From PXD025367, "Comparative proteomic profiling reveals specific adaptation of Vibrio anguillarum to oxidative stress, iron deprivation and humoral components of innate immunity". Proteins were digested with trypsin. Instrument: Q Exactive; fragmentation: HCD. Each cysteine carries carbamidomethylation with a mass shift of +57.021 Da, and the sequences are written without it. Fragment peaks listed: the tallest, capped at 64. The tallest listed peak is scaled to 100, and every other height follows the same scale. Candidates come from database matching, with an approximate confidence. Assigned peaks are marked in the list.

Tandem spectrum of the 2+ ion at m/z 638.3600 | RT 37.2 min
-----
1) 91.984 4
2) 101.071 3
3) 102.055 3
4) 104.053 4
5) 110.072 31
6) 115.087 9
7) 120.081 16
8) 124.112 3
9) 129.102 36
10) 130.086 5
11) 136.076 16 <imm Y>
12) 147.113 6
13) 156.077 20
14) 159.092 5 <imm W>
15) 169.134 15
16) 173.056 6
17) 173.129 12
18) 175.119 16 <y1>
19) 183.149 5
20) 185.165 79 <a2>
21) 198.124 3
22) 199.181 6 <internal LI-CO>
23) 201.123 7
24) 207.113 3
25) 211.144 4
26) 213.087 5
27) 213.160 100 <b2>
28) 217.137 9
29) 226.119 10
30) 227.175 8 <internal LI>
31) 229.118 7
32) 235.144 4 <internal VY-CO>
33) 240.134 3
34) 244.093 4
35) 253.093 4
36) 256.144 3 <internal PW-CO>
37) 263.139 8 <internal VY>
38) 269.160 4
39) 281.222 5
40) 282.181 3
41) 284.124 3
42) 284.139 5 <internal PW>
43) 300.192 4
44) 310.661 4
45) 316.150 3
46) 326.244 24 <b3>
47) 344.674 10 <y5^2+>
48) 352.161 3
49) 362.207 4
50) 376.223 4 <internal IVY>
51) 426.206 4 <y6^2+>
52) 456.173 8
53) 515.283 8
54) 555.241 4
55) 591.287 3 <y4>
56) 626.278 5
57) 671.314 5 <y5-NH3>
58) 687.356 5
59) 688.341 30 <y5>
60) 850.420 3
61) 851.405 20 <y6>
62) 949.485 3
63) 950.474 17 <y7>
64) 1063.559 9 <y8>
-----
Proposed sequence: VLIVYPWTQ(+0.98)R
Confidence: very likely
Cleavages seen: 6 of 9
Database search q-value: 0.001
Observed mass: 1274.705 Da
Stretches of unproven order: V1-L2, W7-Q9